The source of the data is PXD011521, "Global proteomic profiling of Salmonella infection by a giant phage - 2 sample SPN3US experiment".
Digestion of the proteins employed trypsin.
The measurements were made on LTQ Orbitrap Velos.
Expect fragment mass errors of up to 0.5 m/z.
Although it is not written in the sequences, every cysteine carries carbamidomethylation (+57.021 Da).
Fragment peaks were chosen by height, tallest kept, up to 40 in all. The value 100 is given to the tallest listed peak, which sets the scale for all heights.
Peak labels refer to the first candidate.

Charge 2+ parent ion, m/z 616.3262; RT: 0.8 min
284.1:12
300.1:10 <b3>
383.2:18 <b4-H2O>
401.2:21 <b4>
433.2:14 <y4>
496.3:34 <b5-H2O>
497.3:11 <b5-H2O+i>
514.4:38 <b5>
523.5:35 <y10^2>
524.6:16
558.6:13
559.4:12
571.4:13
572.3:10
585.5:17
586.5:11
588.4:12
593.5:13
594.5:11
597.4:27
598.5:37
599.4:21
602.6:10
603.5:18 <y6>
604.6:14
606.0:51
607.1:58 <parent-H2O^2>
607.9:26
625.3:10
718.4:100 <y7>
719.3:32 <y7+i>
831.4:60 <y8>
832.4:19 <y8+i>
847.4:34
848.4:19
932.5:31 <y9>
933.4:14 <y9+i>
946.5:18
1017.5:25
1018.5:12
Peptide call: GELTLN[+0.9840]GINTAK
Estimated confidence: fairly confident
Next best: nothing close
Modifications: deamidation on N6
Molecular formula: C52H90N14O20
Measured neutral mass: 1230.638 Da
Stretches of unproven order: G1-E2, G7-I8, N9-K12